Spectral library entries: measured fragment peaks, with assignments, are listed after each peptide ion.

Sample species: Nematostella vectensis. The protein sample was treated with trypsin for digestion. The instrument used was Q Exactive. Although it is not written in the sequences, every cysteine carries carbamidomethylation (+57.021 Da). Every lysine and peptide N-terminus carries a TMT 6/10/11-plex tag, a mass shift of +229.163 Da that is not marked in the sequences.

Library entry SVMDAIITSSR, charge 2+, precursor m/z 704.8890
	102.055 8
	110.071 73
	112.087 13 = imm R-NH3
	120.080 32
	136.075 18
	146.059 8
	158.092 13 = y1-NH3
	158.135 10
	175.118 69 = y1
	176.159 20
	183.149 8
	188.159 15
	230.169 100 = cleaved tag
	245.123 12 = y2-NH3
	248.180 9
	255.144 11
	270.155 6
	272.170 7
	289.206 10 = a1
	315.258 7
	317.201 27 = b1
	332.155 7 = y3-NH3
	343.253 12
	344.212 9
	376.274 50
	377.215 7
	388.275 9 = a2
	416.269 14 = b2
	448.725 8
	450.229 7 = y4
	457.295 7
	469.250 7
	472.296 10
	489.321 28
	489.358 14
	540.289 12
	547.310 8 = b3
	563.315 7 = y5
	586.410 44
	598.510 8
	643.359 11
	662.331 42 = b4
	672.886 7
	682.873 7
	687.354 19
	695.878 23 = precursor-H2O++
	733.372 46 = b5
	747.433 47 = y7
	781.415 13
	834.422 29
	846.455 42 = b6
	862.459 9 = y8
	914.454 24
	933.492 8
	959.539 14 = b7
	993.498 16 = y9
	1028.496 17
	1092.567 12 = y10
	1097.518 21
	1115.531 13
	1179.596 16
	1233.614 14
	1250.635 31
	1251.630 83
Estimated probability: 99%

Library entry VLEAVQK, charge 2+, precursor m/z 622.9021
	100.103 1
	110.071 5
	120.081 2
	136.075 3
	158.135 3
	173.148 1
	175.118 3
	175.156 2
	176.159 13
	188.159 8
	229.166 2
	230.169 100 = cleaved tag
	243.133 2 = int LE
	248.180 3
	301.242 35 = a1
	313.242 2
	314.169 3 = int LEA
	328.253 2
	329.237 50 = b1
	330.178 2
	330.269 2
	331.216 2
	345.196 1
	359.211 4
	376.274 30 = y1
	413.238 2 = int LEAV
	414.326 3 = a2
	442.321 22 = b2
	447.311 1
	472.295 2
	486.323 2 = y2-H2O
	487.306 5 = y2-NH3
	490.317 2
	504.332 28 = y2
	517.310 2
	543.368 7 = a3
	544.333 1
	557.349 1
	561.353 3
	571.363 39 = b3
	589.383 1
	603.401 18 = y3
	642.400 34 = b4
	646.353 2
	656.418 1
	674.437 29 = y4
	684.450 2
	713.472 4 = a5
	741.467 23 = b5
	758.498 2
	759.434 3
	785.468 3 = y5-H2O
	803.479 19 = y5
	841.533 2 = a6
	869.525 12 = b6
	887.535 7
	916.562 37 = y6
	930.540 2
	1015.631 11
	1069.644 7
	1086.667 31
	1087.666 70
	1198.789 1
	1226.783 4
Estimated probability: 99%

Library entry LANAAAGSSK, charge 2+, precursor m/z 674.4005
	100.103 2
	102.055 3
	112.087 3
	136.075 4
	138.055 2
	140.046 6
	158.135 5
	159.091 6
	168.065 2
	175.118 10
	176.159 15
	188.159 10
	230.169 100 = cleaved tag
	237.122 2
	248.180 3
	273.133 9
	287.190 8
	301.129 3
	313.244 2
	315.258 21 = a1
	343.253 38 = b1
	372.279 10
	376.274 14 = y1
	386.296 4 = a2
	400.274 11
	414.290 22 = b2
	463.305 9 = y2
	500.339 2 = a3
	528.332 25 = b3
	550.338 6 = y3
	559.356 3
	570.298 9
	570.344 6
	571.375 9 = a4
	599.369 16 = b4
	607.358 20 = y4
	642.412 3 = a5
	642.830 3
	665.396 6 = precursor-H2O++
	665.889 18 = precursor-NH3++
	670.405 20 = b5
	678.395 20 = y5
	705.297 3
	712.414 3
	726.391 4
	741.444 12 = b6
	749.431 19 = y6
	798.468 5 = b7
	820.321 3
	820.469 12 = y7
	885.494 5 = b8
	924.501 3
	934.511 14 = y8
	940.490 4
	972.528 2 = b9
	983.384 6
	990.542 5
	1005.549 28 = y9
	1016.522 2
	1081.627 21
	1118.633 11
	1172.651 6
	1189.671 26
	1190.667 71
Estimated probability: 99%